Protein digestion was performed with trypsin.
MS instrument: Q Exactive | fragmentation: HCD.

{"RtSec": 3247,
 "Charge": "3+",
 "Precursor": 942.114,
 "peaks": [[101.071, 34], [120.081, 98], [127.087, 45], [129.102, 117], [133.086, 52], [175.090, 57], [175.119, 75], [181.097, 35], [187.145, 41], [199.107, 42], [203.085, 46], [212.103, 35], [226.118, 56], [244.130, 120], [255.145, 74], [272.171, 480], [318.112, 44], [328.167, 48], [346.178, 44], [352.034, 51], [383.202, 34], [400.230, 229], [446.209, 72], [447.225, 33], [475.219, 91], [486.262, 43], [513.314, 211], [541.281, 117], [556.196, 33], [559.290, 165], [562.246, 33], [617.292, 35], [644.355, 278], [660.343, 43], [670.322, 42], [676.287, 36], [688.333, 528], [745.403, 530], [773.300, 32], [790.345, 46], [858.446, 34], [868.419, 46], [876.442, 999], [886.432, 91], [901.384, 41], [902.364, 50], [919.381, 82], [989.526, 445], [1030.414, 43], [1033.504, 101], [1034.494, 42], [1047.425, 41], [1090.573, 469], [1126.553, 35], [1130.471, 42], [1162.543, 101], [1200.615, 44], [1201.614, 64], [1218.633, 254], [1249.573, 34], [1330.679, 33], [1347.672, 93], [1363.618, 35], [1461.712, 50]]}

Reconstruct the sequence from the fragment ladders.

Given a precursor m/z of 942.114 and a charge of 3+, the neutral mass equals 2823.320 Da.

y ladder from the C-terminus, baseline water + proton = 19.018:
y1 175.119: +156.101 = R
y2 272.171: +97.052 = P
y3 400.230: +128.059 = Q
y4 513.314: +113.084 = L/I
y5 644.355: +131.041 = M
y6 745.403: +101.048 = T
y7 876.442: +131.039 = M
y8 989.526: +113.084 = L/I
y9 1090.573: +101.047 = T
y10 1218.633: +128.060 = Q
y11 1347.672: +129.039 = E
y12 1461.712: +114.040 = N
Step from the last y ion to MH+: 1362.62 = a gap, left open

We read the b series from the N-terminus, starting from a proton (1.007):
b2 203.085: +202.078 = possibly A + M, or D + S, or T + T
b3 318.112: +115.027 = D
b4 446.209: +128.097 = K
b5 559.290: +113.081 = L/I
b6 688.333: +129.043 = E
b8 886.432: +198.099 = possibly P + T
b9 1033.504: +147.072 = F
b10 1162.543: +129.039 = E
b11 1249.573: +87.030 = S
b12 1363.618: +114.045 = N

Putting the steps together: <202.078>DKLE<198.099>FESNNEQTLMTMLQPR. This is not a full sequence. Read L as L or I.

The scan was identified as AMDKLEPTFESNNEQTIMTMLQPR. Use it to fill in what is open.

AM weighs 202.078, for the gap of 202.078.
PT weighs 198.100, for the gap of 198.099.
The peptide's calculated mass is 2823.324 Da.

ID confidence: confident, 99%
Interpreted peaks: 175.12 [y_1], 272.17 [y_2], 400.23 [y_3], 513.31 [y_4], 644.36 [y_5], 745.40 [y_6], 876.44 [y_7], 989.53 [y_8], 1090.57 [y_9], 1218.63 [y_10], 1347.67 [y_11], 1461.71 [y_12], 203.09 [b_2], 318.11 [b_3], 446.21 [b_4], 559.29 [b_5], 688.33 [b_6], 886.43 [b_8], 1033.50 [b_9], 1162.54 [b_10], 1249.57 [b_11], 1363.62 [b_12], 255.15 [y_2-NH3], 383.20 [y_3-NH3], 486.26 [y_8-H2O²⁺], 1200.62 [y_10-H2O], 1201.61 [y_10-NH3], 541.28 [b_5-H2O], 670.32 [b_6-H2O], 868.42 [b_8-H2O], 175.09 [a_2], 660.34 [a_6], 181.10 [internal-PT-H2O], 199.11 [internal-PT], 226.12 [internal-QP], 244.13 [internal-DK], 328.17 [internal-PTF-H2O], 346.18 [internal-PTF], 447.23 [internal-TIMT], 475.22 [internal-EPTF], 562.25 [internal-PTFES], 101.07 [Imm-Q], 120.08 [Imm-F]